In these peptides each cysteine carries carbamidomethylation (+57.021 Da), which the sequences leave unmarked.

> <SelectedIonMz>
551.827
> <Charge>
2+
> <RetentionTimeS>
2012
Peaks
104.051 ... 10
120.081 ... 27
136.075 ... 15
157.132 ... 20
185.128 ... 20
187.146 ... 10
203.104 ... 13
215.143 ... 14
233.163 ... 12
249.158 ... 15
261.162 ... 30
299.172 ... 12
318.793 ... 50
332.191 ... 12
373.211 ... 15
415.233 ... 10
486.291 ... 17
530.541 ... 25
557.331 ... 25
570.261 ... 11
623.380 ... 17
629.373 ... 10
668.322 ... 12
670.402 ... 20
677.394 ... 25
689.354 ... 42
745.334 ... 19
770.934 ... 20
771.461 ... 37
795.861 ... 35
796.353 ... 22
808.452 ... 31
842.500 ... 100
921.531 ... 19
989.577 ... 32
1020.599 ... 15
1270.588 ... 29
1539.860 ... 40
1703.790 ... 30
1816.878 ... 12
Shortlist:
1) IFATIALPEK: 99%
Molecular formula: C53H87N11O14 | Theoretical neutral mass: 1101.6434 Da | Bond coverage: 7 of 9 | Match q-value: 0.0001 | Measured neutral mass: 1101.639 Da
Annotation: 120.08 immonium F, 233.16 a2, 261.16 b2, 332.19 b3, 373.21 y3, 415.23 b4-H2O, 486.29 y4, 557.33 y5, 670.40 y6, 771.46 y7, 842.50 y8, 989.58 y9

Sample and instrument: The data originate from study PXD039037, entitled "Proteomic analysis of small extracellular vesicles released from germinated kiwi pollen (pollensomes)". The sample was sourced from Actinidia chinensis. Extracellular vesicles (pollensomes) were isolated from the medium of kiwi pollen germinated in vitro and profiled by proteomics. The aim was to characterise the vesicle proteome and its markers such as ALIX homolog. Sample details: material: extracellular vesicles from pollen; treatment: germinated pollen; medium: germination medium (10% sucrose, boric acid, calcium nitrate). Digestion: trypsin. Spectra from TripleTOF 6600.